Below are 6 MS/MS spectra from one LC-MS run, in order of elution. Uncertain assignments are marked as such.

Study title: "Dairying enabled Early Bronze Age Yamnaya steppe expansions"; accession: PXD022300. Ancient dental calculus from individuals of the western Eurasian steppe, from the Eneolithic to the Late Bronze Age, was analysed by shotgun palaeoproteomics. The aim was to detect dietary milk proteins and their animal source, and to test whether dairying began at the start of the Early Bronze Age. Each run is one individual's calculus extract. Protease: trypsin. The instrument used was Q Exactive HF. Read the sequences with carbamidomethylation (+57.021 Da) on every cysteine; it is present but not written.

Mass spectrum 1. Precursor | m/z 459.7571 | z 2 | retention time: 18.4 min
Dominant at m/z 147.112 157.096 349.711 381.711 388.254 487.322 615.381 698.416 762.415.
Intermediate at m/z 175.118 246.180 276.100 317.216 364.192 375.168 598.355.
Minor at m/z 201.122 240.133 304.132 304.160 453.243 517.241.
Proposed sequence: no reliable match

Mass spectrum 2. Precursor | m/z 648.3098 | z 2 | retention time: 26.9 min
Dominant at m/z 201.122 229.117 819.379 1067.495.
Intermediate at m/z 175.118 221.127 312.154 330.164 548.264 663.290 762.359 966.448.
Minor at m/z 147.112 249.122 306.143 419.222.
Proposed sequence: unknown

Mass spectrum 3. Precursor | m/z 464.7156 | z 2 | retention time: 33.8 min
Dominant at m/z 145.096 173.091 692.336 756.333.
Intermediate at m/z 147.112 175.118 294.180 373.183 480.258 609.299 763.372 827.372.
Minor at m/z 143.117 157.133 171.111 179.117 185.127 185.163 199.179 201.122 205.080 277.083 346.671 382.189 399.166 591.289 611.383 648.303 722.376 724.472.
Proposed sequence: unknown

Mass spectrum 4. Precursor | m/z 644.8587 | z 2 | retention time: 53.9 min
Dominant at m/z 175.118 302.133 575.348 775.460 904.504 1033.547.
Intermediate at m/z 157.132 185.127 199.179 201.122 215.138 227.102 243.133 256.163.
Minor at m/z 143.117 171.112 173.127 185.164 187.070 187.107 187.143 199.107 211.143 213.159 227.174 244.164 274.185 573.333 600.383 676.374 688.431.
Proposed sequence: AAIEESITSIVR
ID confidence: firm
Chemical formula: C55H97N15O20
Fragment assignments: y_9 1033.547, y_8 904.504, y_7 775.460, y_1 175.118, y_5 575.348, int. IE 243.133, int. SI 201.122, int. IT 215.138, b_3 256.163, int. AI 185.127, int. AI-CO 157.132, int. IV 213.159, int. IV-CO 185.164, int. SI-CO 173.127, y_6 688.431, y_2 274.185, int. IT-CO 187.143

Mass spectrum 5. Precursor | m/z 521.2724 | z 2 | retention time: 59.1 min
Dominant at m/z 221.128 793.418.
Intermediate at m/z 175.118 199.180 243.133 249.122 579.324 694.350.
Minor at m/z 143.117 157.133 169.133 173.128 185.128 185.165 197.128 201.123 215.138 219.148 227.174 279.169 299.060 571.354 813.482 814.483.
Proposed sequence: none found

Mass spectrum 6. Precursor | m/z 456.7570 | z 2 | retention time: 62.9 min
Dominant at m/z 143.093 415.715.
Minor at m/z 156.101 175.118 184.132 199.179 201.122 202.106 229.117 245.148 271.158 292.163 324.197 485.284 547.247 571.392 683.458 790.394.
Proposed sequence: unassigned